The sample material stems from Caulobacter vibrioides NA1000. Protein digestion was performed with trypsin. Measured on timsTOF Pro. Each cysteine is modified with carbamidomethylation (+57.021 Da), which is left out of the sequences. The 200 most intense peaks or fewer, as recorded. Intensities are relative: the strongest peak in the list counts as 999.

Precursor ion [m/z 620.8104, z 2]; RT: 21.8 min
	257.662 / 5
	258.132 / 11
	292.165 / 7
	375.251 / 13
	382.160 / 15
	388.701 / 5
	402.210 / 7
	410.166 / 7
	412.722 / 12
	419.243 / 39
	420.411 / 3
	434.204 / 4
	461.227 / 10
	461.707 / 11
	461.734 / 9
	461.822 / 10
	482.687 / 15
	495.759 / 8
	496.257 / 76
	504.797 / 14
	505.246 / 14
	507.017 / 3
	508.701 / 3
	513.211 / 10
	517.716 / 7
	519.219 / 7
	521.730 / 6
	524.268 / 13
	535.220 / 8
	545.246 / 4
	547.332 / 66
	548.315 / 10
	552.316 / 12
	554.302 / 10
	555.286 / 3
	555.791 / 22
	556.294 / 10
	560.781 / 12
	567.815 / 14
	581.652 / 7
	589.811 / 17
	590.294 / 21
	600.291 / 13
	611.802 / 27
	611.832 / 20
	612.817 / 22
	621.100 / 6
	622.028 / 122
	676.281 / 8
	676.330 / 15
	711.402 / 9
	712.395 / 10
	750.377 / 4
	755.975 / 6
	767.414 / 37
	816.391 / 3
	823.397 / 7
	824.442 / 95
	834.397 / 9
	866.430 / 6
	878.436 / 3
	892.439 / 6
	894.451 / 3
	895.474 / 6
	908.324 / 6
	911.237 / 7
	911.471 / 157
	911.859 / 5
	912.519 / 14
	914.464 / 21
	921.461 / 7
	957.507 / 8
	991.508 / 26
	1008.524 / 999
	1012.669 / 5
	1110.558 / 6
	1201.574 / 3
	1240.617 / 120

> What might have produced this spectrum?
MTPSGGYKPFR, probability 0.99

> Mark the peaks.
YK internal = 292.165 | y3-NH3+ = 402.210 | y7++ = 412.722 | y3+ = 419.243 | y9-H2O++ = 495.759 | y9-NH3++ = 496.257 | b6-H2O+ = 513.211 | y4+ = 547.332 | y10++ = 555.286 | PSGGYK internal = 590.294 | parent-H2O++ = 611.802 | b7-H2O+ = 676.281 | y6-NH3+ = 750.377 | y6+ = 767.414 | y7+ = 824.442 | y8-NH3+ = 894.451 | y8+ = 911.471 | y9-NH3+ = 991.508 | y9+ = 1008.524 | parent+ = 1240.617

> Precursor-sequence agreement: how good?
Calculated m/z 620.8108 implies an error of -0.6 ppm.

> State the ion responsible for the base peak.
That peak, m/z 1008.524, is y9+: the last 9 residues (PSGGYKPFR), charge 1+.

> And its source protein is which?
Ribonucleoside-diphosphate reductase subunit beta (CCNA_00261, A0A0H3C4U9), residues 13 to 23.